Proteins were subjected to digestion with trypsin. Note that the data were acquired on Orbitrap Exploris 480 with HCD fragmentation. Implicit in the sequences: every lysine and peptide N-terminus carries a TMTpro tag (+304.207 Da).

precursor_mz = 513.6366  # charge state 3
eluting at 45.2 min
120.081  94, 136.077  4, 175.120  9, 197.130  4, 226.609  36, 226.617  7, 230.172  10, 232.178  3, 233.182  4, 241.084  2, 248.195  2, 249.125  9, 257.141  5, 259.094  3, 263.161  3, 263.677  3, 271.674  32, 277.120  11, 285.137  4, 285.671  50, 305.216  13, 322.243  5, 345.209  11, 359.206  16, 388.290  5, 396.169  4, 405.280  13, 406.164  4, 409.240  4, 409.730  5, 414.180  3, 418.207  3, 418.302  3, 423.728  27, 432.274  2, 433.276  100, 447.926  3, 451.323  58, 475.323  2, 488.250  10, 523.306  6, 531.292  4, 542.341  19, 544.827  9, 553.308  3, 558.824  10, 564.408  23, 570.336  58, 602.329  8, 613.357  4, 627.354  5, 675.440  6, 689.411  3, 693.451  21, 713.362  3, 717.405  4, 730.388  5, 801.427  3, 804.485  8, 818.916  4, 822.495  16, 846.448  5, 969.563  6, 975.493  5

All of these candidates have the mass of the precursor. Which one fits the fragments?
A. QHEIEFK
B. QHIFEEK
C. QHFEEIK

Final answer: C, QHFEEIK.

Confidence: 0.99
Fragment assignments: 120.081 [imm. F], 241.084 [int. EE-H2O], 249.125 [int. FE-CO], 257.141 [int. HF-CO], 259.094 [int. EE], 277.120 [int. FE], 285.137 [int. HF], 285.671 [b2 2+], 305.216 [cleaved tag], 359.206 [b3 2+], 396.169 [int. HFE-H2O], 405.280 [a1], 406.164 [int. FEE], 414.180 [int. HFE], 423.728 [b4 2+], 433.276 [b1], 451.323 [y1], 488.250 [b5 2+], 542.341 [a2], 553.308 [b2-NH3], 564.408 [y2], 570.336 [b2], 675.440 [y3-H2O], 689.411 [a3], 693.451 [y3], 717.405 [b3], 804.485 [y4-H2O], 822.495 [y4], 846.448 [b4], 969.563 [y5], 975.493 [b5]